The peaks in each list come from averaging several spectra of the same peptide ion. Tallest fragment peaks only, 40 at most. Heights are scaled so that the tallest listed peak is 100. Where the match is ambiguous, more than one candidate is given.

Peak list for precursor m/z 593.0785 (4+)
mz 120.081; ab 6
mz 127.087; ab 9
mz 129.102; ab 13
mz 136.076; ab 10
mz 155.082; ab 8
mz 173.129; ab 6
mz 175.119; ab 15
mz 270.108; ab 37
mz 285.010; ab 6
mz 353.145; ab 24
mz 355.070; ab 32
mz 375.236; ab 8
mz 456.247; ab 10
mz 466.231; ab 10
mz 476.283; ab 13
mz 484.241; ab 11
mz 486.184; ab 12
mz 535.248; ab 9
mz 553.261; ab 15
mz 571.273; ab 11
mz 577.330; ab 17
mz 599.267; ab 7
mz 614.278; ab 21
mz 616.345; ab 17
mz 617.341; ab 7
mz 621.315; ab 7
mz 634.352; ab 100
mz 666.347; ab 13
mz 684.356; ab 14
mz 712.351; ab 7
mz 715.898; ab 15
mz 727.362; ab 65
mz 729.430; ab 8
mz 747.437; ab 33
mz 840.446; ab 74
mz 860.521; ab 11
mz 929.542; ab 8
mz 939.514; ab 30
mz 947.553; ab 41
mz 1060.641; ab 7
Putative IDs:
- KPSDADILVPGDTISLIGTTSLR	99%
Elemental formula: C103H177N27O36
Calculated mass: 2368.2850 Da
Bond coverage: 13 of 22
From protein: Anaerobic glycerol-3-phosphate dehydrogenase subunit A (glpA, P0A9C0)
Residues: 250-272
Organism: Escherichia coli
Matched peaks:
  634.352 y6
  840.446 b8
  727.362 b7
  947.553 y9
  270.108 int. PGD
  747.437 y7
  939.514 b9
  614.278 b6
  577.330 y5
  616.345 y6-H2O
  175.119 y1
  715.898 y14++
  476.283 y4
  486.184 int. PSDAD
  860.521 y8
  484.241 int. PGDTI
  571.273 int. PGDTIS
  127.087 int. PG-CO
  155.082 int. PG
  375.236 y3
  729.430 y7-H2O
  929.542 y9-H2O
  1060.641 y10
  599.267 int. PSDADI
  617.341 y6-H2O 13C

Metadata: Derived from Escherichia coli. The technique used to fragment the peptides was HCD.